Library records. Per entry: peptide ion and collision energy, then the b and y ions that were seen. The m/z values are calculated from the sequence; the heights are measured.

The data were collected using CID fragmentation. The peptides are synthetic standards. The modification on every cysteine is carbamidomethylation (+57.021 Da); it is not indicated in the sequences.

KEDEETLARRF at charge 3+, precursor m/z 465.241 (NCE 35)
(161.597,1) y2++
(166.086,1) y1+
(187.090,1) b3++
(239.648,1) y3++
(258.145,1) b2+
(275.166,1) y4++
(316.132,1) b5++
(322.187,1) y2+
(331.708,1) y5++
(373.172,2) b3+
(382.232,14) y6++
(423.198,1) b7++
(458.717,1) b8++
(478.288,1) y3+
(502.214,1) b4+
(511.275,17) y8++
(536.767,1) b9++
(549.326,1) y4+
(568.788,24) y9++
(631.257,1) b5+
(633.310,100) y10++
(662.410,1) y5+
(732.305,1) b6+
(763.457,1) y6+
(845.389,1) b7+
(892.500,1) y7+
(916.426,1) b8+

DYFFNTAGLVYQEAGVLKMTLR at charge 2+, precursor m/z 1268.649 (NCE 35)
(389.251,9) y3+
(426.166,9) b3+
(520.291,37) y4+
(573.234,7) b4+
(623.353,3) y11++
(648.386,43) y5+
(687.277,8) b5+
(704.884,5) y12++
(754.419,9) y13++
(761.470,73) y6+
(788.325,8) b6+
(839.471,24) y15++
(859.362,7) b7+
(860.539,19) y7+
(916.384,12) b8+
(917.560,89) y8+
(925.514,28) y17++
(988.597,100) y9+
(1029.468,18) b9+
(1074.527,1) b19++
(1117.640,74) y10+
(1128.536,18) b10+
(1129.604,54) y20++
(1181.593,4) b21++
(1211.135,10) y21++
(1245.698,68) y11+

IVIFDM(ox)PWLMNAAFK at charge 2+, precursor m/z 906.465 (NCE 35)
(294.181,3) y2+
(326.244,4) b3+
(365.218,5) y3+
(436.255,5) y4+
(473.312,3) b4+
(539.281,2) y9++
(550.298,13) y5+
(588.339,8) b5+
(612.799,6) y10++
(670.312,3) y11++
(681.339,25) y6+
(735.375,21) b6+
(794.423,15) y7+
(832.427,1) b7+
(849.923,2) y14++
(980.502,6) y8+
(1018.507,6) b8+
(1077.555,100) y9+
(1131.591,9) b9+
(1224.590,23) y10+
(1262.631,6) b10+
(1339.617,22) y11+
(1376.674,2) b11+
(1447.711,4) b12+
(1486.686,19) y12+
(1518.748,3) b13+
(1599.770,5) y13+
(1665.817,3) b14+
(1698.838,1) y14+

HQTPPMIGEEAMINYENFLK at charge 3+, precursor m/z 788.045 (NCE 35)
(260.197,3) y2+
(261.158,1) y4++
(266.125,1) b2+
(281.143,2) b5++
(367.172,5) b3+
(403.205,3) b7++
(407.211,11) y6++
(407.265,11) y3+
(431.716,2) b8++
(464.225,1) b4+
(464.232,1) y7++
(496.237,4) b9++
(521.308,30) y4+
(560.758,7) b10++
(561.278,10) b5+
(586.294,8) y9++
(596.277,34) b11++
(621.813,2) y10++
(650.351,19) y5+
(661.797,51) b12++
(686.334,7) y11++
(692.318,17) b6+
(718.339,100) b13++
(750.856,14) y12++
(775.361,29) b14++
(779.366,45) y13++
(805.403,12) b7+
(813.414,24) y6+
(835.908,3) y14++
(856.892,35) b15++
(862.424,4) b8+
(901.429,1) y15++
(921.413,43) b16++
(927.457,69) y7+
(978.435,18) b17++
(991.467,5) b9+
(998.481,7) y17++
(1040.541,39) y8+
(1049.005,5) y18++
(1051.969,21) b18++
(1108.511,32) b19++
(1120.509,4) b10+
(1171.582,13) y9+
(1191.546,10) b11+
(1242.619,8) y10+
(1322.587,4) b12+
(1371.661,3) y11+
(1435.671,1) b13+
(1549.714,1) b14+
(1557.725,1) y13+

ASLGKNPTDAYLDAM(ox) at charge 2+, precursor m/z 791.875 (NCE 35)
(237.090,22) y2+
(272.160,3) b3+
(329.182,6) b4+
(352.117,34) y3+
(385.214,6) b8++
(457.277,34) b5+
(465.201,67) y4+
(478.246,6) b10++
(559.777,3) b11++
(571.320,61) b6+
(616.320,14) b12++
(628.265,100) y5+
(668.373,6) b7+
(699.302,42) y6+
(756.356,18) y14++
(769.420,19) b8+
(814.329,12) y7+
(884.447,50) b9+
(915.376,5) y8+
(955.484,71) b10+
(1012.429,41) y9+
(1118.548,67) b11+
(1126.472,12) y10+
(1231.632,40) b12+
(1254.567,5) y11+
(1311.589,3) y12+
(1346.659,19) b13+
(1417.696,12) b14+

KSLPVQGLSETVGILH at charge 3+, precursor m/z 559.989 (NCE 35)
(156.077,1) y1+
(165.113,1) b3++
(216.134,1) b2+
(220.137,1) y4++
(263.173,1) b5++
(269.161,10) y2+
(320.195,4) y6++
(327.203,5) b6++
(329.218,9) b3+
(355.713,6) b7++
(382.245,23) y3+
(384.716,1) y7++
(412.255,22) b8++
(426.271,1) b4+
(428.232,9) y8++
(439.266,100) y4+
(455.771,15) b9++
(484.774,2) y9++
(513.285,4) y10++
(520.293,15) b10++
(525.340,11) b5+
(538.335,30) y5+
(570.817,12) b11++
(577.314,3) y11++
(620.351,75) b12++
(639.382,32) y6+
(648.862,33) b13++
(653.398,7) b6+
(675.375,11) y13++
(705.404,14) b14++
(710.420,15) b7+
(731.917,4) y14++
(761.946,8) b15++
(768.425,13) y7+
(775.433,3) y15++
(823.504,12) b8+
(855.457,18) y8+
(910.536,2) b9+
(968.541,1) y9+
(1025.563,3) y10+
(1039.578,2) b10+
(1140.626,1) b11+
(1153.621,1) y11+
(1296.716,1) b13+
(1409.800,1) b14+

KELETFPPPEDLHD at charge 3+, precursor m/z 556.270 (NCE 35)
(186.118,1) b3++
(250.111,1) y4++
(258.145,1) b2+
(271.104,1) y2+
(301.163,1) b5++
(363.159,1) y6++
(371.229,1) b3+
(374.697,1) b6++
(384.188,1) y3+
(411.685,4) y7++
(423.224,11) b7++
(460.211,100) y8++
(471.750,5) b8++
(499.215,1) y4+
(500.271,3) b4+
(520.277,1) b9++
(533.746,2) y9++
(584.269,1) y10++
(601.319,3) b5+
(628.257,1) y5+
(642.311,1) b11++
(648.791,1) y11++
(698.853,1) b12++
(705.333,1) y12++
(725.310,7) y6+
(748.388,43) b6+
(767.383,2) b13++
(769.854,2) y13++
(822.363,12) y7+
(845.440,1) b7+
(919.416,4) y8+
(942.493,1) b8+
(1066.484,1) y9+
(1168.589,1) b10+
(1283.615,1) b11+

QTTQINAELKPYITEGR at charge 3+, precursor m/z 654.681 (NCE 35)
(230.114,6) b2+
(232.140,7) y2+
(331.161,2) b3+
(361.183,2) y3+
(369.693,1) y6++
(418.219,45) y7++
(459.220,1) b4+
(462.231,9) y4+
(482.267,31) y8++
(538.809,37) y9++
(564.306,1) b10++
(575.315,6) y5+
(603.330,22) y10++
(612.833,1) b11++
(638.848,21) y11++
(686.347,1) b6+
(694.364,1) b12++
(695.870,100) y12++
(738.378,5) y6+
(750.906,1) b13++
(752.412,71) y13++
(757.384,1) b7+
(816.441,14) y14++
(835.431,85) y7+
(865.952,1) b15++
(866.965,47) y15++
(886.427,1) b8+
(894.462,1) b16++
(917.489,2) y16++
(963.526,2) y8+
(999.511,2) b9+
(1076.610,1) y9+
(1127.605,1) b10+
(1224.658,1) b11+

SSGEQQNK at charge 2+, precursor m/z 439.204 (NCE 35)
(147.113,9) y1+
(175.071,16) b2+
(261.156,9) y2+
(352.172,13) y6++
(361.135,100) b4+
(395.688,11) y7++
(489.194,4) b5+
(517.273,22) y4+
(617.253,3) b6+
(646.315,4) y5+
(703.337,58) y6+
(731.295,5) b7+
(790.369,1) y7+